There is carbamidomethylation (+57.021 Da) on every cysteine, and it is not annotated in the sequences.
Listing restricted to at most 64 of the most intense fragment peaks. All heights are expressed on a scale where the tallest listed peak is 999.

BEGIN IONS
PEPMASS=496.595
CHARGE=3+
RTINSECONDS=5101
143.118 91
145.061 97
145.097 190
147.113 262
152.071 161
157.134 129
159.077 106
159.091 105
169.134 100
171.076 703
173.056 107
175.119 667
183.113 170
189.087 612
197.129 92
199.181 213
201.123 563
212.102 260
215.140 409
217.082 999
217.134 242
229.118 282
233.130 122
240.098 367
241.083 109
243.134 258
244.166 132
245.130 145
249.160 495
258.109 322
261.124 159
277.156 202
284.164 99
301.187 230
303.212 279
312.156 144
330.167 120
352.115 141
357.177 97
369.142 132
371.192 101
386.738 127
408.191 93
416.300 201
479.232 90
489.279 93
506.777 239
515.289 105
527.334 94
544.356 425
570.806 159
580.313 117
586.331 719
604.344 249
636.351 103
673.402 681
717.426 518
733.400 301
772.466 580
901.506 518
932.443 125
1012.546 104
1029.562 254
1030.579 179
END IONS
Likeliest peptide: TDLEQEVEQLKR
Chance of being right: 0.99
Modifications: none; Monoisotopic mass: 1486.7627 Da; Backbone bonds with an ion: 10 of 11; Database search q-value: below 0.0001; Residues whose order the peaks leave open: T1-D2
Peaks accounted for:
217.082: b2
673.402: y5
175.119: y1
189.087: a2
772.466: y6
901.506: y7
544.356: y4
303.212: y2
1029.562: y8
506.777: y8-NH3 2+
416.300: y3
570.806: y9-H2O 2+
312.156: b3-H2O
386.738: y6 2+
330.167: b3
515.289: y8 2+
1012.546: y8-NH3
636.351: y10 2+
371.192: int LEQ
357.177: int QEV
527.334: y4-NH3

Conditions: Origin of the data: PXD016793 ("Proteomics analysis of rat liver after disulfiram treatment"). Source organism: Rattus norvegicus. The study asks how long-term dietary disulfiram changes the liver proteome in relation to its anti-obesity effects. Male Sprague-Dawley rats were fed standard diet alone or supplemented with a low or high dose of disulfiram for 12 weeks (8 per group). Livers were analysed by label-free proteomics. Sample details: strain: Sprague-Dawley; material: liver; treatment: disulfiram; dose: 100 mg/kg body weight; medium: standard diet; time: 12 weeks. Cleaved with trypsin. Mass spectrometer Q Exactive, fragmentation HCD.